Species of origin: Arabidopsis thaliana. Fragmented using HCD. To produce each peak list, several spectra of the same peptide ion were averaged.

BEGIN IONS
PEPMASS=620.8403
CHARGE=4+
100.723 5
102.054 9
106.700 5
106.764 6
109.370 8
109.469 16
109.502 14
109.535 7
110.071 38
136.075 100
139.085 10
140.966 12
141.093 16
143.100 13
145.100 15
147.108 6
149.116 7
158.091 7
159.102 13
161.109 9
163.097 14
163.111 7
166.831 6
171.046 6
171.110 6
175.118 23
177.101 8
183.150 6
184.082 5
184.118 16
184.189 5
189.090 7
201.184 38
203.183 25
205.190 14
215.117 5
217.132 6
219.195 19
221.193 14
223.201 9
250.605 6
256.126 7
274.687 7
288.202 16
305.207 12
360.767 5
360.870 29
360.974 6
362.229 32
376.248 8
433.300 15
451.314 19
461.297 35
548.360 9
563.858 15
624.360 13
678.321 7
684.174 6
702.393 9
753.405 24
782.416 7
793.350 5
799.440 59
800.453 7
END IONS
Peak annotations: y1 (175.118), y6 (702.393), y7 (799.440), b1 (362.229), b2 (461.297), b3 (624.360), b4 (753.405), y1-NH3 (158.091), y7-NH3 (782.416), a2 (433.300), internal PSA (256.126), Imm-E (102.054), Imm-Y (136.075), whole tag (305.207), y7 isotope (800.453)
Best hit: [iTRAQ8plex]-GVYEYGFEK[iTRAQ8plex]PSAIQQR
How sure: 90%
Modifications: an iTRAQ 8-plex tag on the N-terminus and an iTRAQ 8-plex tag on K9
Chemical formula: C99[13C]14H174N28[15N]2O32
Matched intensity: 39%
Bond coverage: 7 of 15
Taxon: Arabidopsis thaliana